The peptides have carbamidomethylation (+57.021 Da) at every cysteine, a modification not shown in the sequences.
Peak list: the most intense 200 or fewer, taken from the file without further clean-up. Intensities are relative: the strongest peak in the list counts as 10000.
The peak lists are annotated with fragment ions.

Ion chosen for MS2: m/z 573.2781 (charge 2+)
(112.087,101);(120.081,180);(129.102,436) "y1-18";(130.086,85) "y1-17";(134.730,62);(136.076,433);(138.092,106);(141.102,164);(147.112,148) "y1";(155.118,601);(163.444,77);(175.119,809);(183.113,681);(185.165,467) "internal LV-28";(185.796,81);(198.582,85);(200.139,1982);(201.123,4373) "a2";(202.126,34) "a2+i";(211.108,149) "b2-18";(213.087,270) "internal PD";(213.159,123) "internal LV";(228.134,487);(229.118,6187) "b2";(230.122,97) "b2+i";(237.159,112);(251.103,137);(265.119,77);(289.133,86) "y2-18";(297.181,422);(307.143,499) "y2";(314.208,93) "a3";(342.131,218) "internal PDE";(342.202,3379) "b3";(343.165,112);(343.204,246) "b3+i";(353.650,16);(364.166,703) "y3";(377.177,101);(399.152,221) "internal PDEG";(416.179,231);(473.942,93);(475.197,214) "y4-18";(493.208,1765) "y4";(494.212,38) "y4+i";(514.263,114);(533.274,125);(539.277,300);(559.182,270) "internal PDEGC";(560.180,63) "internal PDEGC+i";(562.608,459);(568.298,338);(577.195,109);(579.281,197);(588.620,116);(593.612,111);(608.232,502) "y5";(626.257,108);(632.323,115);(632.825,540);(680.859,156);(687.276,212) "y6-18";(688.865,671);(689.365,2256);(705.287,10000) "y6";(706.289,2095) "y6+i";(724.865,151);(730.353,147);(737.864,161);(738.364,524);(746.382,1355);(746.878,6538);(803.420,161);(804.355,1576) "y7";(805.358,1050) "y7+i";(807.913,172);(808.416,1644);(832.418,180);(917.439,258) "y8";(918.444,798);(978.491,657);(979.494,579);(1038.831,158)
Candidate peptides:
- DLLVPDEGCK	very strong
Chemical formula: C48H80N12O18S
Precursor mass error: -1.6 ppm
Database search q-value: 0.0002
Species: Drosophila melanogaster

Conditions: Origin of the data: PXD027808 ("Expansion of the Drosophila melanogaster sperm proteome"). The sample under study is from Drosophila melanogaster. The sample: strain: w1118; material: sperm from seminal vesicles; time: 7 days old; medium: cornmeal medium. The digest was prepared with trypsin. Source instrument: Q Exactive.